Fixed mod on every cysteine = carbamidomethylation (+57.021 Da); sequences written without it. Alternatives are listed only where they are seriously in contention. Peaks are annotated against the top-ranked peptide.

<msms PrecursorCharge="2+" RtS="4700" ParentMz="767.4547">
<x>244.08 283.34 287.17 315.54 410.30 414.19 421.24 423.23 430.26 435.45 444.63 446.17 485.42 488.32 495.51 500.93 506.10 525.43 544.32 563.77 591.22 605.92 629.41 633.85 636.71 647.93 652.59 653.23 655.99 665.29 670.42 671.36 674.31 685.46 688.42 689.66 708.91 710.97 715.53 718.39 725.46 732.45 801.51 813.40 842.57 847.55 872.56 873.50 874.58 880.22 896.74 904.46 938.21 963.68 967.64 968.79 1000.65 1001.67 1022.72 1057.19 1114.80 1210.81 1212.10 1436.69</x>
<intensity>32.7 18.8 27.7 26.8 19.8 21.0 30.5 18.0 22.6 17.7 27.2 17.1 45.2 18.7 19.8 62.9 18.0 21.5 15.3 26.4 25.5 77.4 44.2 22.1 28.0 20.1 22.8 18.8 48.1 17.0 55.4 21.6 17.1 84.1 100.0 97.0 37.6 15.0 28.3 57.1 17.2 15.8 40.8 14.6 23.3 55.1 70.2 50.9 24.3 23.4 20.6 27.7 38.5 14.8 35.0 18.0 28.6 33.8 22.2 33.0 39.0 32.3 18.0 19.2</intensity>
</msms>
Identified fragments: {"244.08": "y2", "591.22": "y5", "688.42": "y6", "801.51": "y7", "872.56": "y8", "1000.65": "y9", "500.93": "y9++", "1210.81": "y11", "605.92": "y11++", "421.24": "b4", "670.42": "y6-H2O", "715.53": "b7-H2O"}
Ranked matches:
1) [Gln->pyro-Glu]-QVLPLKALPFEAPK	99%
PTMs: cyclisation to pyroglutamate on the N-terminus; Molecular formula: C75H120N16O18; Theoretical neutral mass: 1532.8967 Da; Precursor error: -1.2 ppm; Share of listed intensity explained: 28%; Bond coverage: 8 of 13; Neutral mass: 1532.895 Da

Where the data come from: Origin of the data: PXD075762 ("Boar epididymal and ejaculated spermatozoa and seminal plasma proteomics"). Sample organism: Sus scrofa domesticus. Recorded for this sample: strain: Pietrain; material: ejaculated spermatozoa; health: mature fertile; fraction: gel band 3; extract: SDS extraction, SDS-PAGE in-gel tryptic digest. Peptides were produced with trypsin as the protease. MS/MS on LTQ Orbitrap Velos, fragmentation by CID. Fragment m/z values are accurate only to about 0.5.